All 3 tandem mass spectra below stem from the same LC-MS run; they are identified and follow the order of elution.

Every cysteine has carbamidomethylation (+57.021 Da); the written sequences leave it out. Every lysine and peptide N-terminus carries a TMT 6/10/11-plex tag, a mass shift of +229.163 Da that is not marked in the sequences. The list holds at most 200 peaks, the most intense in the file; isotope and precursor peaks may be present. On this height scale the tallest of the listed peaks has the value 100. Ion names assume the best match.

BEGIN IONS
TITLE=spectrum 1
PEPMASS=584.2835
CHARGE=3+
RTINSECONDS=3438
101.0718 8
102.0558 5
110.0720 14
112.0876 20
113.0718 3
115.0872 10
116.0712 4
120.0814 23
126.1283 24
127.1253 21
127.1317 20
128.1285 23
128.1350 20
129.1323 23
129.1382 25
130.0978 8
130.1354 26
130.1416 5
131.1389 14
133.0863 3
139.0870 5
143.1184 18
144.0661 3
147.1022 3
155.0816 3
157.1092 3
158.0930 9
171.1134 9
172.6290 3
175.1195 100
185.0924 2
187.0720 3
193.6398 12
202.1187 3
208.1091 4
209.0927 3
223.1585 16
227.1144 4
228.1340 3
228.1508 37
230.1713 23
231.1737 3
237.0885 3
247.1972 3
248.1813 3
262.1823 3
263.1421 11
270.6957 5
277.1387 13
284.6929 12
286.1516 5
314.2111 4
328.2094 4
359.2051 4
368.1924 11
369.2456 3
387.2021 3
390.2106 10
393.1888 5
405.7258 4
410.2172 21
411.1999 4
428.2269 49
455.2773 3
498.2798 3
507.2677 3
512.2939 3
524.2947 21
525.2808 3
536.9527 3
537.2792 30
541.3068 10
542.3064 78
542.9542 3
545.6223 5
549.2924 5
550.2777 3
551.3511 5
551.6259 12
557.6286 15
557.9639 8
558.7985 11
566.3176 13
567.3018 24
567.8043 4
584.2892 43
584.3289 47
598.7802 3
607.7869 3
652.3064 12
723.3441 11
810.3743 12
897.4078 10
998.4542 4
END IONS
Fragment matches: y1 +R at 175.1195 | y3 +SQ at 390.2106 | y4 +F at 537.2792 | y5 +D at 652.3064 | y6 +A at 723.3441 | y7 +S at 810.3743 | y8 +S at 897.4078 | y9 +T at 998.4542 | b1(2+) +R at 193.6398 | b2(2+) +S(+79.97) at 277.1387 | b8(2+) at 550.2777 | b9(2+) +D at 607.7869 | y1-18 at 157.1092 | y1-17 at 158.0930 | y2-17 at 286.1516 | b2-98(2+) at 228.1508 | b3-98(2+) at 284.6929 | b4-98(2+) at 328.2094 | b4-18(2+) at 368.1924 | b9-98(2+) at 558.7985 | b9-18(2+) at 598.7802 | a2 at 525.2808 | precursor-98(3+) at 551.6259 | internal AD at 187.0720 | immonium Q at 101.0718 | immonium R-17 at 112.0876 | immonium F at 120.0814 | cleaved tag at 230.1713 | reporter at 126.1283 | reporter at 127.1253 | reporter at 127.1317 | reporter at 128.1285 | reporter at 128.1350 | reporter at 129.1323 | reporter at 129.1382 | reporter at 130.1354 | reporter at 130.1416 | reporter at 131.1389 | cleaved tag isotope at 231.1737
Candidates, best first:
1. RS(+79.97)LSTSSADFSQR 99%

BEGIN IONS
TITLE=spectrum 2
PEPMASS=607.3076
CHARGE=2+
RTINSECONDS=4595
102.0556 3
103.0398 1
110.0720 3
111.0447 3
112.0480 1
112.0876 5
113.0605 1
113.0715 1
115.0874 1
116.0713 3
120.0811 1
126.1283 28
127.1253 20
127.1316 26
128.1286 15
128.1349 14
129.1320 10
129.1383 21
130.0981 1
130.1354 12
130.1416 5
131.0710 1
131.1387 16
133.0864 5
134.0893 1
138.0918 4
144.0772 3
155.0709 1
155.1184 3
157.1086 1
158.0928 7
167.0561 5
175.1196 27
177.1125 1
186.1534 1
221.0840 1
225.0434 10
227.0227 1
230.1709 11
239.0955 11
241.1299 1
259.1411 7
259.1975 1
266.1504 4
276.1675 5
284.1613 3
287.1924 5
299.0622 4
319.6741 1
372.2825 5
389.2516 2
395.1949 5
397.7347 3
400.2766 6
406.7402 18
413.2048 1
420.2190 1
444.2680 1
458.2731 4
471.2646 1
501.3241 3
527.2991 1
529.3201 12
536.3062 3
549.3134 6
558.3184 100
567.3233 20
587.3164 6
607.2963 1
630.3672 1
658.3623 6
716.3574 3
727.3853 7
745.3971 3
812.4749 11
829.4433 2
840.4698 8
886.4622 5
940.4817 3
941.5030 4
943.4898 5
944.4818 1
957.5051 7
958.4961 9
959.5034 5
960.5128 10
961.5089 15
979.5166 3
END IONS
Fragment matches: y1 +R at 175.1196 | y2 +T at 276.1675 | y3 +I at 389.2516 | b1 +G at 287.1924 | b2 +L at 400.2766 | b3 +E at 529.3201 | b4 +E at 658.3623 | y1-18 at 157.1086 | y1-17 at 158.0928 | y2-17 at 259.1411 | y4-98 at 458.2731 | y5-98 at 587.3164 | y6-98 at 716.3574 | y7-98 at 829.4433 | b5-98 at 727.3853 | b6-98 at 840.4698 | a1 at 259.1975 | a2 at 372.2825 | a3 at 501.3241 | a4 at 630.3672 | precursor-98(2+) at 558.3184 | immonium E at 102.0556 | immonium R-17 at 112.0876 | cleaved tag at 230.1709 | reporter at 126.1283 | reporter at 127.1253 | reporter at 127.1316 | reporter at 128.1286 | reporter at 128.1349 | reporter at 129.1320 | reporter at 129.1383 | reporter at 130.1354 | reporter at 130.1416 | reporter at 131.1387
Candidates, best first:
1. GLEES(+79.97)ITR 99%

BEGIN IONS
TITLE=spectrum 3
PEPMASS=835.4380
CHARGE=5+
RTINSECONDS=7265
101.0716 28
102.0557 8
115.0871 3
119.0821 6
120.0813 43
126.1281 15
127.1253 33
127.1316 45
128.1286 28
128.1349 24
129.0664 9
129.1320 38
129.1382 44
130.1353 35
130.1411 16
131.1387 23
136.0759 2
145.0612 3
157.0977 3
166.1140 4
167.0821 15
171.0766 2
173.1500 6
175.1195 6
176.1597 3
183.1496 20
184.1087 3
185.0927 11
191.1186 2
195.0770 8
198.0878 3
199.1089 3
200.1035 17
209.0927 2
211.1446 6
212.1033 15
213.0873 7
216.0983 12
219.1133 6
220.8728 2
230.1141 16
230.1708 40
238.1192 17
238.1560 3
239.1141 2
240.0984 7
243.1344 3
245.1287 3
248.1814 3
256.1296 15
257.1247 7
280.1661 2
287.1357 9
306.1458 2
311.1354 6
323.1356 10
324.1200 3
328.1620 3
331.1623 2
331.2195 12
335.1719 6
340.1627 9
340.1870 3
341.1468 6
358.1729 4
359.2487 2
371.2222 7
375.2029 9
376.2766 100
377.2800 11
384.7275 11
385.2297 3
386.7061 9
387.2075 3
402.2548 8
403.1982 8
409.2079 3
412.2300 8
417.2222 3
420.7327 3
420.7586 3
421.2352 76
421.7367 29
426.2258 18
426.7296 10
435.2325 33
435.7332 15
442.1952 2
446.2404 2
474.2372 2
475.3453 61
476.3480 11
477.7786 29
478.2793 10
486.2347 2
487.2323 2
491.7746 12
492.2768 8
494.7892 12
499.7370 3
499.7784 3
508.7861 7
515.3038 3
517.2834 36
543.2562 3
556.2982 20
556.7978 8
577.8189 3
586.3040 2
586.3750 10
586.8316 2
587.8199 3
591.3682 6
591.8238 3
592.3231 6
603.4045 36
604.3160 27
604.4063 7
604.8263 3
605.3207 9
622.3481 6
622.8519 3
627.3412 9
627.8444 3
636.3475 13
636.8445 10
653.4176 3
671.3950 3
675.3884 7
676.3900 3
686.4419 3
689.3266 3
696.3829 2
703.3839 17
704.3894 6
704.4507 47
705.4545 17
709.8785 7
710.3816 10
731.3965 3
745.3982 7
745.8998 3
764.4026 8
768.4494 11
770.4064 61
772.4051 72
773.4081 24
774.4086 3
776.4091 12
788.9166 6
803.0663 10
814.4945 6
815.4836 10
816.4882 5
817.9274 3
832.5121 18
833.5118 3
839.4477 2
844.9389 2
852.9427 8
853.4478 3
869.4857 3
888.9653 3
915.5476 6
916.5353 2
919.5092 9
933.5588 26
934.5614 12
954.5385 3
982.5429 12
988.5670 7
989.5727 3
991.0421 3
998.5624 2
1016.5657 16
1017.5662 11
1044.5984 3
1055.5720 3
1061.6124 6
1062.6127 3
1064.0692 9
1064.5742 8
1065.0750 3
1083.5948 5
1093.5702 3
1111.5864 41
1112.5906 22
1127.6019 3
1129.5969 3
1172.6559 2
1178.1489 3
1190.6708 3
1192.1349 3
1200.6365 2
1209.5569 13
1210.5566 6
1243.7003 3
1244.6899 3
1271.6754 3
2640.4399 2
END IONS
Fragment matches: y1 +K at 376.2766 | y2 +V at 475.3453 | y3 +Q at 603.4045 | y4 +T at 704.4507 | y5 +Q at 832.5121 | y6 +T at 933.5588 | y7 +Q at 1061.6124 | b1 +T at 331.2195 | b2 +A at 402.2548 | b3 +D at 517.2834 | b4 +S at 604.3160 | b5 +V at 703.3839 | b9 at 1209.5569 | y1-17 at 359.2487 | y3-17 at 586.3750 | y4-18 at 686.4419 | y5-18 at 814.4945 | y5-17 at 815.4836 | y6-18 at 915.5476 | y6-17 at 916.5353 | y7-17 at 1044.5984 | y8-17 at 1172.6559 | y8-17(2+) at 586.8316 | y9-17(2+) at 622.3481 | b4-18 at 586.3040 | b6-98 at 772.4051 | b8-98 at 982.5429 | b9-98 at 1111.5864 | b16-98(2+) at 1064.0692 | a5 at 675.3884 | internal GA at 129.0664 | internal SG at 145.0612 | internal PS-28 at 157.0977 | internal PS-18 at 167.0821 | internal PL-28 at 183.1496 | internal PS at 185.0927 | internal AF-28 at 191.1186 | internal ASG-18 at 198.0878 | internal PT at 199.1089 | internal AQ at 200.1035 | internal PL at 211.1446 | internal QT-18 at 212.1033 | internal ASG at 216.0983 | internal AF at 219.1133 | internal QT at 230.1141 | internal PSA-18 at 238.1192 | internal LE at 243.1344 | internal FP at 245.1287 | internal PSA at 256.1296 | internal QQ at 257.1247 | internal ASGA at 287.1357 | internal SAF at 306.1458 | internal AQQ at 328.1620 | internal TQT at 331.1623 | internal QQT-18 at 340.1627 | internal PLE at 340.1870 | internal QQT at 358.1729 | internal FPSA at 403.1982 | internal PSAFA at 474.2372 | internal QQTQ at 486.2347 | internal PPTK at 653.4176 | internal PTKD at 671.3950 | internal PPTKD at 768.4494 | internal PTKDTF at 919.5092 | immonium Q at 101.0716 | immonium E at 102.0557 | immonium F at 120.0813 | cleaved tag at 230.1708 | reporter at 126.1281 | reporter at 127.1253 | reporter at 127.1316 | reporter at 128.1286 | reporter at 128.1349 | reporter at 129.1320 | reporter at 129.1382 | reporter at 130.1353 | reporter at 130.1411 | reporter at 131.1387 | y1 isotope at 377.2800 | y2 isotope at 476.3480 | y3 isotope at 604.4063 | b4 isotope at 605.3207 | y9-17(2+) isotope at 622.8519 | a5 isotope at 676.3900 | b5 isotope at 704.3894 | y4 isotope at 705.4545 | b6-98 isotope at 773.4081 | b6-98 2nd isotope at 774.4086 | y5-17 isotope at 816.4882 | y5 isotope at 833.5118 | y6 isotope at 934.5614 | y7 isotope at 1062.6127 | b16-98(2+) isotope at 1064.5742 | b16-98(2+) 2nd isotope at 1065.0750 | b9-98 isotope at 1112.5906 | b9 isotope at 1210.5566
Candidates, best first:
1. TADSVS(+79.97)PLEPPTKDTFPSAFASGAAQQTQTQVK 99%

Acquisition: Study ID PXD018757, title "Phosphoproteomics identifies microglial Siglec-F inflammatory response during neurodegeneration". Sample source (organism): Mus musculus. Conditions of this sample: method: TMT labelled, phosphopeptide enrichment, LC-MS/MS. The digesting enzyme was trypsin. Fragmentation by HCD.